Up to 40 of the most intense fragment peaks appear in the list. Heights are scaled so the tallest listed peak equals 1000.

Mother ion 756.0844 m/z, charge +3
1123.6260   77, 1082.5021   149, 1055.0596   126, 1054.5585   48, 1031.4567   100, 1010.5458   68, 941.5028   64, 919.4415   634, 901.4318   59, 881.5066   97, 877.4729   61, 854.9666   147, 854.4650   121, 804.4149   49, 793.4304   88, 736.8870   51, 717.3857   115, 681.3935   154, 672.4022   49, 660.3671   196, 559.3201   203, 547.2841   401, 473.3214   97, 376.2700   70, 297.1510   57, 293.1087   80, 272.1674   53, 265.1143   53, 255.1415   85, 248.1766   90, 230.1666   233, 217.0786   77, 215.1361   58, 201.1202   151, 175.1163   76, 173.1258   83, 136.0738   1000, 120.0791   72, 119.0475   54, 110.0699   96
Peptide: (+229.16)-TLDISNNRLESLPAQLPR
How sure: 99%
Alternative assignments: none
Modifications: a TMT 6/10/11-plex tag on the N-terminus | Formula: C95[13C]4H169N28[15N]O31 | Calculated monoisotopic mass: 2265.2644 Da | Cleavages seen: 11 of 17 | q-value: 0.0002 | Protein: Oligodendrocyte-myelin glycoprotein (Omg, Q63912)
Peak labels:
* 175.1163 = y1 +R
* 272.1674 = y2 +P
* 681.3935 = y6
* 881.5066 = y8 +SL
* 1010.5458 = y9 +E
* 1123.6260 = y10 +L
* 854.4650 = y15²⁺
* 559.3201 = b3 +(+229.16)-TLD
* 672.4022 = b4 +I
* 736.8870 = b11²⁺
* 793.4304 = b12²⁺ +L
* 877.4729 = b14²⁺ +PA
* 941.5028 = b15²⁺ +Q
* 255.1415 = y2-NH3
* 297.1510 = int. PAQ
* 230.1666 = tag ion
* 854.9666 = y15²⁺ iso1

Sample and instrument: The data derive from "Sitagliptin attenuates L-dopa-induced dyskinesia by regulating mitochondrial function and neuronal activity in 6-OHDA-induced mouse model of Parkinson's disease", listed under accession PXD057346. Sample: Mus musculus. Enzyme: trypsin. Which instrument and fragmentation? Orbitrap Exploris 240 and HCD.